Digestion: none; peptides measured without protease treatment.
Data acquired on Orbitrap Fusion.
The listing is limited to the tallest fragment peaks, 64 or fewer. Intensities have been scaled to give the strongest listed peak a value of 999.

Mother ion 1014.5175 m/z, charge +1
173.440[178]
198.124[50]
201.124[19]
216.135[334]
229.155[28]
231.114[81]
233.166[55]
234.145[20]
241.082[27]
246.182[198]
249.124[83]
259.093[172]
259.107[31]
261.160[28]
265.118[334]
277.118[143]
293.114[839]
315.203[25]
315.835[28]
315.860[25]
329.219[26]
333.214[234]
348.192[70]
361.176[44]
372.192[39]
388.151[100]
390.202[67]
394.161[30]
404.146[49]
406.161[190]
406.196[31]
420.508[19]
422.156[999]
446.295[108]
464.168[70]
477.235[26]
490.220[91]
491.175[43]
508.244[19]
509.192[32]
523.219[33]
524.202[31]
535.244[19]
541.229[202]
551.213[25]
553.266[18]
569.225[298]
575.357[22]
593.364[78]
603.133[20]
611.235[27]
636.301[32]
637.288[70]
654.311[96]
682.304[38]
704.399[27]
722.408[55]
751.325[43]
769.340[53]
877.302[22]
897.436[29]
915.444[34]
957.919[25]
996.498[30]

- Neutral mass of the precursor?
  Applying (m/z − 1.00728) × 1 yields 1013.510 Da.

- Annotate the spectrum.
  422.156 [b3]; 293.114 [b2]; 216.135 [internal-SK]; 265.118 [a2]; 569.225 [b4]; 333.214 [y3]; 541.229 [a4]; 246.182 [y2]; 406.161 [internal-EEF]; 259.093 [internal-EE]; 277.118 [internal-EF]; 446.295 [y4]; 388.151 [internal-EEF-H2O]; 654.311 [a5]; 249.124 [internal-EF-CO]; 593.364 [y5]; 348.192 [internal-FLS]; 390.202 [internal-EFL]; 233.166 [internal-FL-CO]; 722.408 [y6]; 769.340 [b6]; 198.124 [internal-SK-H2O]; 751.325 [b6-H2O]; 372.192 [internal-EFL-H2O]; 682.304 [b5]; 259.107 [internal-EF-H2O]; 996.498 [prec-H2O]; 394.161 [a3]; 897.436 [b7]; 261.160 [internal-FL]; 704.399 [y6-H2O]; 241.082 [internal-EE-H2O]; 477.235 [internal-EFLS]; 329.219 [internal-LSK]; 551.213 [b4-H2O]; 315.203 [y3-H2O]; 575.357 [y5-H2O]; 201.124 [internal-LS]

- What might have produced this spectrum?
  1) YEEFLSKV - 0.99

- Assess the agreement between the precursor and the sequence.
  The calculated m/z comes out at 1014.5142, for an error of +3.2 ppm.

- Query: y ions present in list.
  y2, y3, y4, y5 and y6.

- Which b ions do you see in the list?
  b2, b3, b4, b5, b6 and b7.

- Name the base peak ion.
  The signal at m/z 422.156 is annotated b3: the first 3 residues (YEE), charge 1+.